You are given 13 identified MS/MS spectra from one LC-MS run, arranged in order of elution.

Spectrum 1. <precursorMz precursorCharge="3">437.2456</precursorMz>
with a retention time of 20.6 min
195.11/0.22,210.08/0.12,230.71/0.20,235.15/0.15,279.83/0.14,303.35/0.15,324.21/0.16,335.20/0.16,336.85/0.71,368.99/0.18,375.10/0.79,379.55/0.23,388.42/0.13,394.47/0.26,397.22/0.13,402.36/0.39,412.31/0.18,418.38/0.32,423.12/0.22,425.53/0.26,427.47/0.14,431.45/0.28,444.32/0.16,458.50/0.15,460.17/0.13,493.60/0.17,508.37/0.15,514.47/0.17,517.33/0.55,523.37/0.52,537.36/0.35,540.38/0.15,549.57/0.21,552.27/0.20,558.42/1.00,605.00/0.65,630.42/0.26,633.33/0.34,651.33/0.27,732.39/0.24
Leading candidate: GHEVEKIDVRK (prob. 99%)
Fragment assignments: 195.11 b2 | 303.35 y2 | 324.21 b3 | 336.85 b9+++ | 397.22 b7++ | 402.36 y3 | 418.38 y10+++ | 431.45 parent-H2O+++ | 444.32 y7++ | 517.33 y4 | 552.27 b5 | 558.42 y9++ | 630.42 y5

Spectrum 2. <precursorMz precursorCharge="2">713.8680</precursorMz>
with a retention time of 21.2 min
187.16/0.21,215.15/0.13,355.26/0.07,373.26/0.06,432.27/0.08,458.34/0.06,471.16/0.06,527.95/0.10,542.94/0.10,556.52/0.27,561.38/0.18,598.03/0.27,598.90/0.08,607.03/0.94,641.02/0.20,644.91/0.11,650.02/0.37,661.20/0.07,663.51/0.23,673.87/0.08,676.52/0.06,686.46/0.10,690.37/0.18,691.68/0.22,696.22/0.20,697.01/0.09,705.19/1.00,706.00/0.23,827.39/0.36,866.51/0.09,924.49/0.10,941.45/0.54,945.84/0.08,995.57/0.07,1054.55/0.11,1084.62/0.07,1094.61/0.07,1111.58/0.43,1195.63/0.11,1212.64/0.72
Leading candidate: TLTGLNHEEREK (prob. 99%)
Fragment assignments: 187.16 a2 | 215.15 b2 | 355.26 b4-H2O | 373.26 b4 | 432.27 y3 | 458.34 a5 | 471.16 y7++ | 527.95 y8++ | 556.52 y9++ | 561.38 y4 | 598.03 y10-H2O++ | 607.03 y10++ | 641.02 b11++ | 663.51 y11++ | 690.37 y5 | 705.19 parent-H2O++ | 827.39 y6 | 866.51 b8 | 924.49 y7-NH3 | 941.45 y7 | 995.57 b9 | 1054.55 y8 | 1094.61 y9-NH3 | 1111.58 y9 | 1195.63 y10-NH3 | 1212.64 y10

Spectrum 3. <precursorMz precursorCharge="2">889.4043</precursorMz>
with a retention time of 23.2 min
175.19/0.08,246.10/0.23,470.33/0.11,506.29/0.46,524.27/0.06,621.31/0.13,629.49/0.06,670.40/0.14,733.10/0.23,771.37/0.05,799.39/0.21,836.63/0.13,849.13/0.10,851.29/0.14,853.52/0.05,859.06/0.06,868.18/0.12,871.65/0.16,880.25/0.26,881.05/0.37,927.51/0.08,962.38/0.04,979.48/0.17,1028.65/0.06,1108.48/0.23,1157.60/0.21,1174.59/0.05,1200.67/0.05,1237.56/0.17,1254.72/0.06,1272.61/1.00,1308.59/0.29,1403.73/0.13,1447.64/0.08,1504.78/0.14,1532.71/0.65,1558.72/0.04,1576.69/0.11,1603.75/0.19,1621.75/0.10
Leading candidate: AIERAEEQTEDMEAR (prob. 99%)
Fragment assignments: 175.19 y1 | 246.10 y2 | 470.33 b4 | 506.29 y4 | 524.27 b5-NH3 | 621.31 y5 | 670.40 b6 | 733.10 y12++ | 771.37 a7 | 799.39 b7 | 851.29 y7 | 880.25 parent-H2O++ | 927.51 b8 | 962.38 y8-NH3 | 979.48 y8 | 1028.65 b9 | 1108.48 y9 | 1157.60 b10 | 1237.56 y10 | 1254.72 b11-H2O | 1272.61 b11 | 1308.59 y11 | 1403.73 b12 | 1447.64 y12-NH3 | 1504.78 a13 | 1532.71 b13 | 1576.69 y13-NH3 | 1603.75 b14

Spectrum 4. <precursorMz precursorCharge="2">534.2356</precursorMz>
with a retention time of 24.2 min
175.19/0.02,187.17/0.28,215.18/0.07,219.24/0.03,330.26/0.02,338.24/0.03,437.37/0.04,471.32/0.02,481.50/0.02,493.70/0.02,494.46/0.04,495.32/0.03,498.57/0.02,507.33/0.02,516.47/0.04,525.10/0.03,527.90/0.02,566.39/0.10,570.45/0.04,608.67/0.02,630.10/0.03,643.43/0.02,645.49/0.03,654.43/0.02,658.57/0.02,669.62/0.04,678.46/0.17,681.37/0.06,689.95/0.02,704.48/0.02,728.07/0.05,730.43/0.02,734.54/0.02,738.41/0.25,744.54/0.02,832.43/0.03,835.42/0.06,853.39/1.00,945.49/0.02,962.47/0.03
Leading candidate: DVDGDEVYR (prob. 99%)
Fragment assignments: 175.19 y1 | 187.17 a2 | 215.18 b2 | 330.26 b3 | 338.24 y2 | 437.37 y3 | 566.39 y4 | 681.37 y5 | 730.43 b7 | 738.41 y6 | 835.42 y7-H2O | 853.39 y7

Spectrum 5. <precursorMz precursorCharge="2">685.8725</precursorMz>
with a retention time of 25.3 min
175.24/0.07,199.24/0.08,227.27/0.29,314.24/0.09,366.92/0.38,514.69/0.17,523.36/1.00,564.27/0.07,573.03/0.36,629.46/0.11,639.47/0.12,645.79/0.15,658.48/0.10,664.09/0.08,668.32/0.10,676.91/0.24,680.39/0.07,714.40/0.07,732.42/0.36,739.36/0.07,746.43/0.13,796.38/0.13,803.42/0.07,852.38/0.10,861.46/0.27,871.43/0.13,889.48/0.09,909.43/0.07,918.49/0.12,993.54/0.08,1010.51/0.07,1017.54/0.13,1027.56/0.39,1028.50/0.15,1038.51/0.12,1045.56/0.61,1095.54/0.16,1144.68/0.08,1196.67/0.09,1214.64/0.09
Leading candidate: ILVPTDGSAEGRR (prob. 90%)
Fragment assignments: 175.24 y1 | 199.24 a2 | 227.27 b2 | 314.24 y2-NH3 | 366.92 y7++ | 523.36 y10++ | 573.03 y11++ | 629.46 y12++ | 639.47 b6 | 676.91 parent-H2O++ | 714.40 y7-H2O | 732.42 y7 | 1027.56 y10-H2O | 1045.56 y10 | 1144.68 y11 | 1196.67 b12

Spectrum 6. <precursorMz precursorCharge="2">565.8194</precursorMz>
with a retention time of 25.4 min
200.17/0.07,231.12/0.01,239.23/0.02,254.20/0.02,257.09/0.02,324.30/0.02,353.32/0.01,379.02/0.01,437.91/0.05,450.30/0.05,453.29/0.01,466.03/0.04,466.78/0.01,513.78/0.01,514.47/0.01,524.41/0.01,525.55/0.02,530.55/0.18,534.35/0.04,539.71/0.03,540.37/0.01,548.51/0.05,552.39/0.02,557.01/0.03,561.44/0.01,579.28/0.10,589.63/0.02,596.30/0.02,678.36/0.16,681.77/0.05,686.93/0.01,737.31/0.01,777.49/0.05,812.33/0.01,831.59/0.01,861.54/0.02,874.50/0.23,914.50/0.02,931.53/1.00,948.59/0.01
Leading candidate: AKGPVVEAGFR (prob. 99%)
Fragment assignments: 200.17 b2 | 437.91 y8++ | 450.30 y4 | 530.55 y10++ | 534.35 b6-H2O | 552.39 b6 | 557.01 parent-H2O++ | 579.28 y5 | 678.36 y6 | 777.49 y7 | 874.50 y8 | 931.53 y9

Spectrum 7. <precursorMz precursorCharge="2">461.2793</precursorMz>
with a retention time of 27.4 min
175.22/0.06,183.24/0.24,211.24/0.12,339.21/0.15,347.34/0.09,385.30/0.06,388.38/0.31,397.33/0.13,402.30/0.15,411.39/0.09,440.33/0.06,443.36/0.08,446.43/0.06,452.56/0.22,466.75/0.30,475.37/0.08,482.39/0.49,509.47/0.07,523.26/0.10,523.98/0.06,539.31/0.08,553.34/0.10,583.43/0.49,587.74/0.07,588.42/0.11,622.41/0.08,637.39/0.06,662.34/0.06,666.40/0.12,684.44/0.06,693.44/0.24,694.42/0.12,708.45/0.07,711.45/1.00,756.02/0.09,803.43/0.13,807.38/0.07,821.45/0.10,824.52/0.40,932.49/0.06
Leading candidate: PLQTPPLR (prob. 99%)
Fragment assignments: 175.22 y1 | 183.24 a2 | 211.24 b2 | 339.21 b3 | 347.34 y6-H2O++ | 385.30 y3 | 440.33 b4 | 452.56 parent-H2O++ | 482.39 y4 | 583.43 y5 | 693.44 y6-H2O | 711.45 y6 | 824.52 y7

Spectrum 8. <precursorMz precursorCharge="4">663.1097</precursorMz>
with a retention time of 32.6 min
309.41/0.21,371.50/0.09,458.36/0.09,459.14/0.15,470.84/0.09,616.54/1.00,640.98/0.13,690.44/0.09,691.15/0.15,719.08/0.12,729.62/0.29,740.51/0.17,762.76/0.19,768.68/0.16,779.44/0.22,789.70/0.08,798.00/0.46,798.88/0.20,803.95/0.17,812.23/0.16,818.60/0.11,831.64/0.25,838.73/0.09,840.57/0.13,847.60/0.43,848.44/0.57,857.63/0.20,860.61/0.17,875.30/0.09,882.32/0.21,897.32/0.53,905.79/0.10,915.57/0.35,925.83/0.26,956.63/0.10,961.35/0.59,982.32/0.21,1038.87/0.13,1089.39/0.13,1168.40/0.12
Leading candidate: ASGVSATLLTHDRDVAVVQLPSGEVK (prob. 99%)
Fragment assignments: 616.54 y6 | 729.62 y7 | 762.76 b15++ | 779.44 y22+++ | 798.00 b16++ | 838.73 b17-H2O++ | 840.57 y8-NH3 | 847.60 b17++ | 857.63 y8 | 860.61 y25+++ | 875.30 y16++ | 897.32 b18++ | 925.83 y17++ | 956.63 y9 | 961.35 b19++ | 982.32 y18++ | 1038.87 y19++ or b11 | 1089.39 y20++ | 1168.40 y22++

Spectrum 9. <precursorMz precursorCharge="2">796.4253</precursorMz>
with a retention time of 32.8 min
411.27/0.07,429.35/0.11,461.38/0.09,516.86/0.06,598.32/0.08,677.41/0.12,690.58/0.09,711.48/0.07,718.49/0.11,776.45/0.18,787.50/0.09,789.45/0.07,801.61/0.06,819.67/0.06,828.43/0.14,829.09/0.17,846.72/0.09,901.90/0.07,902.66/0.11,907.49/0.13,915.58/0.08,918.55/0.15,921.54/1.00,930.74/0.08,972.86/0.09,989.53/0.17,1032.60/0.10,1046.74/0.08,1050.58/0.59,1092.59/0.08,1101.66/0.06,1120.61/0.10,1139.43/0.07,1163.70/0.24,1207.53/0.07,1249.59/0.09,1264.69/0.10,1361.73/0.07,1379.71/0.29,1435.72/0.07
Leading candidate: VLDTIEPLLNHDGR (prob. 99%)
Fragment assignments: 411.27 b4-H2O | 429.35 b4 | 461.38 y8++ | 516.86 y9-H2O++ | 598.32 y5 | 690.58 y12++ | 711.48 y6 | 787.50 parent-H2O++ | 921.54 y8 | 1032.60 y9-H2O | 1050.58 y9 | 1163.70 y10 | 1264.69 y11 | 1361.73 y12-H2O | 1379.71 y12

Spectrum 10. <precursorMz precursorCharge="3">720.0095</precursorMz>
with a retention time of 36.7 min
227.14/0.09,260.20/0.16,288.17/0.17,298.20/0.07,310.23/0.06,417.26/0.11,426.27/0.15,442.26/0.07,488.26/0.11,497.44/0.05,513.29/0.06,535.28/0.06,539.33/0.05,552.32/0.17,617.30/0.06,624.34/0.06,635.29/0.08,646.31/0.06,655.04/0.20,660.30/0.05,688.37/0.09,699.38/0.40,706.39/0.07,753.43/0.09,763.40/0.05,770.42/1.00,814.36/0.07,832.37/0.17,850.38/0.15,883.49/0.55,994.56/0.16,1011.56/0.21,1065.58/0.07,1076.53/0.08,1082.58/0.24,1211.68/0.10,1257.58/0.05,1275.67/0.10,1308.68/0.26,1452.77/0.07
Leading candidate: TWEAFAGSPEAQIAFNQYK (prob. 99%)
Fragment assignments: 260.20 a2 | 288.17 b2 | 310.23 y2 | 417.26 b3 | 442.26 y7++ | 488.26 b4 | 535.28 y4-NH3 | 552.32 y4 | 617.30 b5-H2O | 635.29 b5 | 655.04 y11++ | 688.37 b6-H2O | 699.38 y5 | 706.39 b6 | 753.43 y6-NH3 or y14-H2O++ | 763.40 b7 | 770.42 y6 | 832.37 b8-H2O | 850.38 b8 | 883.49 y7 | 994.56 y8-NH3 | 1011.56 y8 | 1065.58 y9-NH3 | 1076.53 b10 | 1082.58 y9 | 1211.68 y10 | 1257.58 b12-H2O | 1275.67 b12 | 1308.68 y11 | 1452.77 y13

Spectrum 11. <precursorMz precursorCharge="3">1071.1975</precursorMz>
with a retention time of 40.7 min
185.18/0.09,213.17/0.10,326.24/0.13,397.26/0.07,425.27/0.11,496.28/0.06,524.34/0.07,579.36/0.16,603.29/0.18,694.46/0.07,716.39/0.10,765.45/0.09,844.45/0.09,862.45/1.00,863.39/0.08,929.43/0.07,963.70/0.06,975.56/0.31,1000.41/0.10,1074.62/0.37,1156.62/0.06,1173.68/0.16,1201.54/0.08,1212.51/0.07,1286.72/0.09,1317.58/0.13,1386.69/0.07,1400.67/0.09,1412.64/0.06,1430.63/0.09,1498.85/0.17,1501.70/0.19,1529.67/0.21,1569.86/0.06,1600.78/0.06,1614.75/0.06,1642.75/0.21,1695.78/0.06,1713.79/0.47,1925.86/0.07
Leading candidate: IVDGETVFDGDHDEIAPDLVVIPADGFDLK (prob. 90%)
Fragment assignments: 185.18 a2 | 213.17 b2 | 496.28 b5-H2O | 579.36 y5 | 694.46 y6 | 765.45 y7 | 844.45 y8-H2O | 862.45 y8 | 863.39 y8 13C | 963.70 b18++ | 975.56 y9 | 1000.41 y28+++ | 1074.62 y10 | 1156.62 y11-NH3 | 1173.68 y11 | 1286.72 y12 | 1317.58 b25++ | 1400.67 b13 | 1498.85 y14 | 1501.70 a14 | 1529.67 b14 | 1569.86 y15 | 1614.75 a15 | 1642.75 b15 | 1695.78 b16-H2O | 1713.79 b16 | 1925.86 b18

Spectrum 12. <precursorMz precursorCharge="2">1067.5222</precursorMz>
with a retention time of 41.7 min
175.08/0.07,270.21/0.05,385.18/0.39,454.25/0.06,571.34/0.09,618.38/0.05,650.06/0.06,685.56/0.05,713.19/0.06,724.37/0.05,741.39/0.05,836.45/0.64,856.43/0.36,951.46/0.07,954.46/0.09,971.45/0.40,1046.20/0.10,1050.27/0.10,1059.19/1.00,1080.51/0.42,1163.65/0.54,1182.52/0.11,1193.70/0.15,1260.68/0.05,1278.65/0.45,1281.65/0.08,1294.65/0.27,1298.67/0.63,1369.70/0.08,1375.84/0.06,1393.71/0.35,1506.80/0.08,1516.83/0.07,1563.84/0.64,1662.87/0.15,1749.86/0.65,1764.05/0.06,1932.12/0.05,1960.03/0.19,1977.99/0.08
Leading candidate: RLDGEGIDDVIDAFTAAAER (prob. 99%)
Fragment assignments: 175.08 y1 | 270.21 b2 | 385.18 b3 | 571.34 b5 | 618.38 y6 | 650.06 b12++ | 685.56 b13++ | 724.37 b7-NH3 | 741.39 b7 | 836.45 y8 | 856.43 b8 | 951.46 y9 | 954.46 b9-NH3 | 971.45 b9 | 1163.65 y11 | 1260.68 y12-H2O | 1278.65 y12 | 1281.65 b12-NH3 | 1298.67 b12 | 1369.70 b13 | 1375.84 y13-H2O | 1393.71 y13 | 1506.80 y14 | 1516.83 b14 | 1563.84 y15 | 1749.86 y17 | 1932.12 a19 | 1960.03 b19 | 1977.99 y19

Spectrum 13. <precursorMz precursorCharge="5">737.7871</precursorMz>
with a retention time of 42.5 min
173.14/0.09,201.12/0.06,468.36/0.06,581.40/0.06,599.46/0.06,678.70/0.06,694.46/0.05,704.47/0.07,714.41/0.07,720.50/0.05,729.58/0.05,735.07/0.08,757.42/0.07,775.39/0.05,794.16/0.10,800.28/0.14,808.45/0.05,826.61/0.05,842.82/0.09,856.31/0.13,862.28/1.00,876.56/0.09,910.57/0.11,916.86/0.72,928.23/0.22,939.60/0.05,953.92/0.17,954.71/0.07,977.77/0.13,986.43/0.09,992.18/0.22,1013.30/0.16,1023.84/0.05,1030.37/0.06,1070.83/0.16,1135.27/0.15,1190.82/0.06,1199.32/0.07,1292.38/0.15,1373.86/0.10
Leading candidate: SILTALINLYGEQEDAVKGEAIAEEVDRNPGTIR (prob. 90%)
Fragment assignments: 173.14 a2 | 201.12 b2 | 468.36 b5-H2O | 581.40 b6-H2O | 599.46 b6 | 678.70 y12++ | 694.46 b7-H2O | 808.45 b8-H2O | 826.61 b8 | 842.82 y23+++ | 928.23 y17++ | 939.60 b9 | 953.92 y26+++ | 977.77 y18++ | 992.18 y27+++ | 1013.30 y19++ | 1070.83 y20++ | 1135.27 y21++ | 1199.32 y22++ | 1292.38 y24++ | 1373.86 y25++

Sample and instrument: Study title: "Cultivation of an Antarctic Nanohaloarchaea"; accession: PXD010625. Sample conditions: run type: fraction series; organism: Candidatus Nanohaloarchaeum antarcticus with Halorubrum lacusprofundi (enrichment co-culture); material: cells (whole cell protein extract); extract: SDS-PAGE gel slice, in-gel trypsin digest; fraction: gel slice below 52 kDa. Enzymatic digestion was performed using trypsin. Instrument: Orbitrap Fusion Lumos. The fragment scans are low resolution (about ±0.5 m/z).